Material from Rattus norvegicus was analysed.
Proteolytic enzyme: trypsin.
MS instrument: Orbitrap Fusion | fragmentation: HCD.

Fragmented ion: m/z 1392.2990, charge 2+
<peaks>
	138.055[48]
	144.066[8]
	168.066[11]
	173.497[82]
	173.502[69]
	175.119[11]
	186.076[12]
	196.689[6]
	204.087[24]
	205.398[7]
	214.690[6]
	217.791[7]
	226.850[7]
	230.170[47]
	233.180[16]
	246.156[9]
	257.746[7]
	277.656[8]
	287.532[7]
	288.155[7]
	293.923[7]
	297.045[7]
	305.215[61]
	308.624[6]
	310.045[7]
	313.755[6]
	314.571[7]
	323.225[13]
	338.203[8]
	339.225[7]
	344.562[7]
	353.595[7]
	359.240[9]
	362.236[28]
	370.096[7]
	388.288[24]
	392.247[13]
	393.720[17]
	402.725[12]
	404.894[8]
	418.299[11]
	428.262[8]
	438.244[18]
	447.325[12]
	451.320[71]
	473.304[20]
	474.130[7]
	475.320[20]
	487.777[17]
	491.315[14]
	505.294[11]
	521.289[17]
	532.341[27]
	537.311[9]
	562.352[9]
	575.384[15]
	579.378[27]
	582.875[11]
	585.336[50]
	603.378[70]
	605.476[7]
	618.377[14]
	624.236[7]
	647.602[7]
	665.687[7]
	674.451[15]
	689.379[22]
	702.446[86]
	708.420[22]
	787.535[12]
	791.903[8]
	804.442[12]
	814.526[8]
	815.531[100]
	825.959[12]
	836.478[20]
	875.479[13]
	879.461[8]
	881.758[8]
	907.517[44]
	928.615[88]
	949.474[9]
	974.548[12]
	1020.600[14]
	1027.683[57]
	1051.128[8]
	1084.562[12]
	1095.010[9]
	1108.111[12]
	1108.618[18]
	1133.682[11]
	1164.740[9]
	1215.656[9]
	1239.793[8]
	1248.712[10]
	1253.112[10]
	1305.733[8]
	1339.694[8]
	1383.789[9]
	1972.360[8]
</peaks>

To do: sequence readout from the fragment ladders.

The precursor sits at m/z 1392.2990 with charge 2+, so the neutral mass is 2782.583 Da.

y series, read from the C-terminus, beginning at water plus a proton (19.018):
y1 451.320: +432.302 = K(+304.21)
y2 579.378: +128.058 = Q
y3 708.420: +129.042 = E
y4 836.478: +128.058 = Q
y5 907.517: +71.039 = A
y6 1020.600: +113.083 = L/I
y7 1133.682: +113.082 = L/I
y8 1248.712: +115.030 = D
y9 1305.733: +57.021 = G
How far from the last y ion to MH+? 1477.86 = a gap of unknown composition

Reading from the N-terminal end, the b series starts at a proton (1.007):
b1 362.236: +361.229 = G with the terminal +304.21
b2 475.320: +113.084 = L/I
b3 532.341: +57.021 = G
b4 603.378: +71.037 = A
b5 702.446: +99.068 = V
b6 815.531: +113.085 = L/I
b7 928.615: +113.084 = L/I
b8 1027.683: +99.068 = V
b9 1164.740: +137.057 = H

b 1164.740 plus y 1305.733 differs from the neutral mass plus two protons by 314.12 = a gap, perhaps Q + W

Partial sequence: [TMTpro]-GLGAVLLVH<314.12>GDLLAQEQK[TMTpro]. Read L as L or I.

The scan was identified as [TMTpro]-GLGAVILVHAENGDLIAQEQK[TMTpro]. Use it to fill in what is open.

Gap 314.12 -> AEN (314.123)
The whole peptide comes to 2782.584 Da, against 2782.583 measured.

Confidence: secure, 99%
Marked peaks:
305.215	whole tag
362.236	b1
447.325	a2
451.320	y1
475.320	b2
532.341	b3
562.352	y2-NH3
575.384	a4
579.378	y2
603.378	b4
674.451	a5
702.446	b5
708.420	y3
787.535	a6
815.531	b6
825.959	b14++
836.478	y4
907.517	y5
928.615	b7
1020.600	y6
1027.683	b8
1133.682	y7
1164.740	b9
1248.712	y8
1305.733	y9
1383.789	p-NH3++